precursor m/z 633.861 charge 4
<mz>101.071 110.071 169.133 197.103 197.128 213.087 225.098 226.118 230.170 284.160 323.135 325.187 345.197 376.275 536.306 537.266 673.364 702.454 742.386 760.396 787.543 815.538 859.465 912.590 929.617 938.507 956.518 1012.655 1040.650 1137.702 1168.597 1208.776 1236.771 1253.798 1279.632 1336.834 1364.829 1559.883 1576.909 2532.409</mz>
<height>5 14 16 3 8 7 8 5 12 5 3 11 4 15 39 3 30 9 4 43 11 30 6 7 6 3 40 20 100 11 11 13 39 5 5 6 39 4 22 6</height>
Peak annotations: 101.071 -> immonium Q | 110.071 -> immonium H | 169.133 -> internal PV-CO | 197.103 -> internal SH-CO | 197.128 -> internal PV | 213.087 -> internal PD | 225.098 -> internal SH | 226.118 -> internal PQ | 230.170 -> tag ion | 284.160 -> internal PVS | 325.187 -> internal QPV | 345.197 -> b1 | 376.275 -> y1 | 536.306 -> y2 | 537.266 -> internal PVQPD | 673.364 -> y3 | 702.454 -> b2 | 742.386 -> y4-H2O | 760.396 -> y4 | 787.543 -> a3 | 815.538 -> b3 | 859.465 -> y5 | 912.590 -> b4 | 938.507 -> y6-H2O | 956.518 -> y6 | 1012.655 -> a5 | 1040.650 -> b5 | 1137.702 -> b6 | 1168.597 -> y8 | 1208.776 -> a7 | 1236.771 -> b7 | 1279.632 -> y9-NH3 | 1336.834 -> a8 | 1364.829 -> b8 | 1559.883 -> b10-NH3 | 1576.909 -> b10 | 2532.409 -> parent
Possible peptides: {"(+229.16)-DK(+229.16)LPQPVQPDPVSHC(+57.02)K(+229.16)": "99%"}
Modifications: a TMT 6/10/11-plex tag on the N-terminus, a TMT 6/10/11-plex tag on K2, carbamidomethylation on C15 and a TMT 6/10/11-plex tag on K16
Monoisotopic mass: 2531.4139 Da
Backbone bonds with an ion: 14 of 15
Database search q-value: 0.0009
Protein match: Integrin beta-1 (ITGB1, P05556)
Residues: 677-692
Precursor neutral mass: 2531.415 Da
Stretches of unproven order: P9-D10

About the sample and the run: The sample was taken from Homo sapiens. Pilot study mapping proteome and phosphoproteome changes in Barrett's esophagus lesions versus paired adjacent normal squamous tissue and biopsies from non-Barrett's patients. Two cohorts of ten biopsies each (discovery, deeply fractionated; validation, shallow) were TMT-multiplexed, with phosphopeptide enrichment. Enzymatic digestion was performed using trypsin. Tandem mass spectra were obtained on Q Exactive HF-X. Fragment peaks have been charge-reduced to 1+ wherever their charge could be determined.